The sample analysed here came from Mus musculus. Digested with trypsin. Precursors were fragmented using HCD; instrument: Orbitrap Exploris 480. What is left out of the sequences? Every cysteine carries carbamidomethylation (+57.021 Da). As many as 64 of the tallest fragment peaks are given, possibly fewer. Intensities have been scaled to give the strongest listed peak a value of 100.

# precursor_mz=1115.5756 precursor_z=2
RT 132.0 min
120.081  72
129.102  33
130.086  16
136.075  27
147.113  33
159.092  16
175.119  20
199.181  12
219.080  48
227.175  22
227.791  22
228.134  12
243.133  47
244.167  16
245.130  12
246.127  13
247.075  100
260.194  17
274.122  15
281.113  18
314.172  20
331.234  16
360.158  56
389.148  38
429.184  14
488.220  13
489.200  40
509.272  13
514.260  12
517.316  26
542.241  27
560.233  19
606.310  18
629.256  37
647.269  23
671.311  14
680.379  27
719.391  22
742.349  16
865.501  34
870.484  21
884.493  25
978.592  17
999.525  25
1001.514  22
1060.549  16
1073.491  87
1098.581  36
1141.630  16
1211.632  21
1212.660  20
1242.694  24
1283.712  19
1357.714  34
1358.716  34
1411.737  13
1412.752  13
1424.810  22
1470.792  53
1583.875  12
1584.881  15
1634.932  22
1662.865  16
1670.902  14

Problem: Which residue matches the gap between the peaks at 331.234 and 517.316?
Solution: The interval measures 186.082 and matches tryptophan (W), residue mass 186.079.

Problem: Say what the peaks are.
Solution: y1 +K at 147.113 | y2 +I at 260.194 | y3 +A at 331.234 | y4 +W at 517.316 | y5 +Y at 680.379 | y7 +GK at 865.501 | y8 +L at 978.592 | y9 +Y at 1141.630 | y10 +T at 1242.694 | y11 +D at 1357.714 | y12 +L at 1470.792 | y13 +I at 1583.875 | y14 +S at 1670.902 | b2 +DM at 247.075 | b3 +L at 360.158 | b4 +E at 489.200 | b5 +A at 560.233 | b6 +S at 647.269 | y1-H2O at 129.102 | y1-NH3 at 130.086 | b6-H2O at 629.256 | b7-H2O at 742.349 | a2 at 219.080 | int(IL-CO) at 199.181 | int(IL) at 227.175 | int(LE) at 243.133 | int(ML) at 245.130 | int(LEA) at 314.172 | imm Y at 136.075 | imm W at 159.092 | y11 M+1 at 1358.716 | y13 M+1 at 1584.881

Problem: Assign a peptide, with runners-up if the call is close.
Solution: DMLEASILDTYLGKYWAIK
Estimated confidence: high
Could also be: none found

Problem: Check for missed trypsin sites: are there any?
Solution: 1, located after K14.